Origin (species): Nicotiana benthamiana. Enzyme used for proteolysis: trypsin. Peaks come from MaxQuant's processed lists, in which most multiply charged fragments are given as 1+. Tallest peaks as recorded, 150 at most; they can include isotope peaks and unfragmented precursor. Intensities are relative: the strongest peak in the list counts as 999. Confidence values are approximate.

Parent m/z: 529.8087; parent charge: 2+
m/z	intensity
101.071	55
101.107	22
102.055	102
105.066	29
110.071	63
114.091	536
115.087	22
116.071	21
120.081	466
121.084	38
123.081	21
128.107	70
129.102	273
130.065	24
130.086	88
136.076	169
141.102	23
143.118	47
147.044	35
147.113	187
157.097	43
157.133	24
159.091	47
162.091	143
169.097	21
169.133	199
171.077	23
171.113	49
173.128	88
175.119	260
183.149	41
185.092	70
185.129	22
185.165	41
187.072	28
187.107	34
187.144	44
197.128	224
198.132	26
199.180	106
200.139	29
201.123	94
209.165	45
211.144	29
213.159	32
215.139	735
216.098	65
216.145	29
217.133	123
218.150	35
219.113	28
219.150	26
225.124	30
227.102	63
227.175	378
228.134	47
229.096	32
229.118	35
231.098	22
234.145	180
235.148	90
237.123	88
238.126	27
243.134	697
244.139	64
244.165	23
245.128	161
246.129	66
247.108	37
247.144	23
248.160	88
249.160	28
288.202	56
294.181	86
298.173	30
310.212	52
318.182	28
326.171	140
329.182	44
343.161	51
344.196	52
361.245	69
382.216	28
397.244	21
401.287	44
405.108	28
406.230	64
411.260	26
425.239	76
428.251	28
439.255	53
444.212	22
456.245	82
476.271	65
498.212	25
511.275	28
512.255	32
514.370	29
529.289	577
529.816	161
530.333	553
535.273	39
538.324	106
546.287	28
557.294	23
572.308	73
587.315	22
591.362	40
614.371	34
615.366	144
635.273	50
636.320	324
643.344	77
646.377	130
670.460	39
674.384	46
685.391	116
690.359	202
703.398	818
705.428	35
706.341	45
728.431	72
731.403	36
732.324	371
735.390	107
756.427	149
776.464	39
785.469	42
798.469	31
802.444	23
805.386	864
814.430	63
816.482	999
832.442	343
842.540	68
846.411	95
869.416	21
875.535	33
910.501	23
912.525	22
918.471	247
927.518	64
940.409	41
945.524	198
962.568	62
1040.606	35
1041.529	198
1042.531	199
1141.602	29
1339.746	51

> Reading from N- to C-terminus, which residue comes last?
Residue: lysine (K).

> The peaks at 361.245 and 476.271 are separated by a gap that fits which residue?
A difference of 115.026 is observed; it matches aspartate (D), residue mass 115.027.

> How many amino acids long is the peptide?
The peptide is 10 residues long.

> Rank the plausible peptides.
LEIGGLDLTK
Chance of being right: 0.99

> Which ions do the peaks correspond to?
immonium K 101.107, immonium E 102.055, y1-18 129.102, y1-17 130.086, y1 147.113, a2 215.139, b2-18 225.124, internal IGG 228.134, b2 243.134, b2 13C 244.139, y2 248.160, internal GGLD 343.161, y3 361.245, y4 476.271, y6 646.377, y7-18 685.391, y7 703.398, y8-18 798.469, y8 816.482, y9-18 927.518, y9 945.524

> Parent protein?
Actin-related protein 7 (LOC104232416, A0A1U7XBT3, Nicotiana sylvestris), residues 164 to 173; number of other genes with the same peptide: 2.

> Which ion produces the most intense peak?
That's y8 at m/z 816.482, in other words the last 8 residues (IGGLDLTK), charge 1+.

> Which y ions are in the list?
y1, y2, y3, y4, y6, y7, y8 and y9.

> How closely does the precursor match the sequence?
Error in ppm: +0.9 (calculated m/z 529.8082).